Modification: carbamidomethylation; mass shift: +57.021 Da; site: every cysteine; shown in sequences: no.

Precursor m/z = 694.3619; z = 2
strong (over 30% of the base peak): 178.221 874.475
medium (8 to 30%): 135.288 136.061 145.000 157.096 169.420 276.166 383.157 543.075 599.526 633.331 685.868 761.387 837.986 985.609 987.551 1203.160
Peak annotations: 157.096 a2, 276.166 y2, 383.157 b4-H2O, 633.331 y4, 761.387 y5, 874.475 y6, 987.551 y7
Suggested sequence: SPDTILQK(gg)DTR
Assignment confidence: 99%
Runners-up: none
Modified residues: a diglycine remnant of ubiquitin on K8
Chemical formula: C57H98N18O22
Theoretical neutral mass: 1386.7103 Da
Precursor mass error: -0.8 ppm
Matched intensity: 40%
Backbone bonds with an ion: 5 of 10
Species: Homo sapiens

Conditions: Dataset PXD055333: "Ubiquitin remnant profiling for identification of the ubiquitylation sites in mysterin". The sample is from Homo sapiens. Experimental condition: strain: HEK293T; material: cells; genotype: mysterin wild type overexpression; extract: K-ε-GG ubiquitin remnant peptide enrichment. The protease used was trypsin. Fragmentation by HCD; spectra measured on Orbitrap Fusion Lumos.